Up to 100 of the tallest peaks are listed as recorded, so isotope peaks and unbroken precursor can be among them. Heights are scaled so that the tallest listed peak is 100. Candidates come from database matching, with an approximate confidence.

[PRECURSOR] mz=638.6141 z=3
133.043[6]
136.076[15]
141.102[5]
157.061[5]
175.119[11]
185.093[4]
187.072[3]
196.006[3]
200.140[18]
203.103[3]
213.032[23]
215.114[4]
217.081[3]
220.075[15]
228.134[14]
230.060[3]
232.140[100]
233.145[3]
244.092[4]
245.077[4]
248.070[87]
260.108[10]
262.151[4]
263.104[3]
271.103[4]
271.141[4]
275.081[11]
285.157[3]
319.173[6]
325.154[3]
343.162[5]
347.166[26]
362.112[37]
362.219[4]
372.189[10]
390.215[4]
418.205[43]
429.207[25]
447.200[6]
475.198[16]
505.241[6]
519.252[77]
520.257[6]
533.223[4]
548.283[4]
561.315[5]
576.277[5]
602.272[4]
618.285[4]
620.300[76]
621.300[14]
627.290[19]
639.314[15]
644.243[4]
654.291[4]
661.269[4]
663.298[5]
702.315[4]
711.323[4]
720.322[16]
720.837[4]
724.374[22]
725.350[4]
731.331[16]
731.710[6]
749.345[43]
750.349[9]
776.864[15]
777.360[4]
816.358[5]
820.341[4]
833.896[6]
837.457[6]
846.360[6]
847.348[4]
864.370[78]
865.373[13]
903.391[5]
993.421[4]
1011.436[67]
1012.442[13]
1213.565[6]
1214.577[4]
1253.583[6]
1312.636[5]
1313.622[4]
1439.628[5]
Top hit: SC[Carbamidomethyl]NLGEK[GG]FDETTADGR (0.99)
Chemical formula: C76H120N24O32S
Calculated mass: 1912.8221 Da
Precursor error: -0.9 ppm
Matched intensity: 82%
Backbone bonds with an ion: 13 of 15
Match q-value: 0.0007
Organism: Mus musculus
Measured neutral mass: 1912.820 Da
Order not fixed by the main ion series: S1-C2, G5-E6
Interpreted peaks:
232.140: y(2)
248.070: b(2)
864.370: y(8)
519.252: y(5)
620.300: y(6)
1011.436: y(9)
418.205: y(4)
749.345: y(7)
362.112: b(3)
347.166: y(3)
429.207: internal-GEK[GG]
627.290: y(10)++
200.140: internal-NL-CO
475.198: b(4)
720.322: y(12)++
731.331: y(7)-H2O
220.075: a(2)
776.864: y(13)++
621.300: y(6) M+1
228.134: internal-NL
1012.442: y(9) M+1
865.373: y(8) M+1
175.119: y(1)
275.081: internal-C[Carbamidomethyl]N
372.189: internal-EK[GG]
750.349: y(7) M+1
505.241: internal-K[GG]FD
520.257: y(5) M+1
133.043: imm(C(cam))
447.200: a(4)
846.360: y(8)-H2O
1253.583: y(10)
576.277: internal-GEK[GG]F
1439.628: y(12)
903.391: b(7)
847.348: y(8)-NH3
215.114: y(2)-NH3
185.093: internal-TT-H2O
245.077: internal-DE
711.323: y(12)-H2O++
244.092: internal-ADG
777.360: y(13)++ M+1
993.421: y(9)-H2O
362.219: internal-K[GG]F-CO
390.215: internal-K[GG]F
618.285: y(10)-H2O++
263.104: internal-FD
203.103: internal-TT
285.157: internal-NLG
217.081: internal-DE-CO
233.145: y(2) M+1
230.060: b(2)-H2O
187.072: internal-GE

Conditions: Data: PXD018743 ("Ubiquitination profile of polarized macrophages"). Source species: Mus musculus. Conditions of this sample: material: macrophages; treatment: interleukin-4; extract: K-ε-GG ubiquitin remnant peptide enrichment. Digestion enzyme: trypsin. The spectra come from Q Exactive, and fragmentation was by HCD.